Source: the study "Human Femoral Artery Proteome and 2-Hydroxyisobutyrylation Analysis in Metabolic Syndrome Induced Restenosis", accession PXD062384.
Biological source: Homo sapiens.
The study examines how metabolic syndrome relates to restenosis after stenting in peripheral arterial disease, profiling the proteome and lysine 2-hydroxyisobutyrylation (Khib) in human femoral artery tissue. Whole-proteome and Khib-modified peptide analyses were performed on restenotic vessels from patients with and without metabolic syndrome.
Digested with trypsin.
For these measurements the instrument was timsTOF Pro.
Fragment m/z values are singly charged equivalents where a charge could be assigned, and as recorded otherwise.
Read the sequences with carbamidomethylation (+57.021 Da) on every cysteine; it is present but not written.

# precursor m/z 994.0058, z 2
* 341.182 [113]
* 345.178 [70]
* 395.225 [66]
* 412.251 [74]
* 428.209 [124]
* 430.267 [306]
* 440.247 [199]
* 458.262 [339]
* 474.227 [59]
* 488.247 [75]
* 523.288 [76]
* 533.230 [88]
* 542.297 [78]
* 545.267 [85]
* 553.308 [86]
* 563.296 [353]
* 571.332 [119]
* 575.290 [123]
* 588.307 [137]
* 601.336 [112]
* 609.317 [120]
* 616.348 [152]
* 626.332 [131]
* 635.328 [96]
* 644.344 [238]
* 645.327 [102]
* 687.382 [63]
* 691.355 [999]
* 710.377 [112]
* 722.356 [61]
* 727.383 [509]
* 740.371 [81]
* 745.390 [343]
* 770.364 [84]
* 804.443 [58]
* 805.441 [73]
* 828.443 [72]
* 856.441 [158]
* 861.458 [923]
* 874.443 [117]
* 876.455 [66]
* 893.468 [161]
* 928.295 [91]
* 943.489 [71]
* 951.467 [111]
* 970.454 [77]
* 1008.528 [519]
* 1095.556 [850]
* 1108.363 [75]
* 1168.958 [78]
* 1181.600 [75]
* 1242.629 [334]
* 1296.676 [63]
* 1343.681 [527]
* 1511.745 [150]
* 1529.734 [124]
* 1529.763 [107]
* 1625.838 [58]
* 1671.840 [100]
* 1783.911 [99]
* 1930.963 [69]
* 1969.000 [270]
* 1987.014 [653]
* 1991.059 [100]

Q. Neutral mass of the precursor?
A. 1985.997 Da, from (m/z − 1.00728) × 2.

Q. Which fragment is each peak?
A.
- 563.296: y5
- 691.355: y7
- 804.443: y8
- 861.458: y9
- 1008.528: y10
- 1095.556: y11
- 1242.629: y12
- 1343.681: y13
- 1529.763: y14
- 345.178: b4
- 458.262: b5
- 644.344: b6
- 745.390: b7
- 1296.676: b12
- 1511.745: y14-H2O
- 856.441: y16-H2O 2+
- 440.247: b5-H2O
- 626.332: b6-H2O
- 727.383: b7-H2O
- 874.443: b8-H2O
- 430.267: a5
- 616.348: a6
- 1987.014: parent

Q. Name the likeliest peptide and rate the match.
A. VASSLWTFSFGLGAFSGPR, probability 99%

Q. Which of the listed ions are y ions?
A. y5, y7, y8, y9, y10, y11, y12, y13 and y14.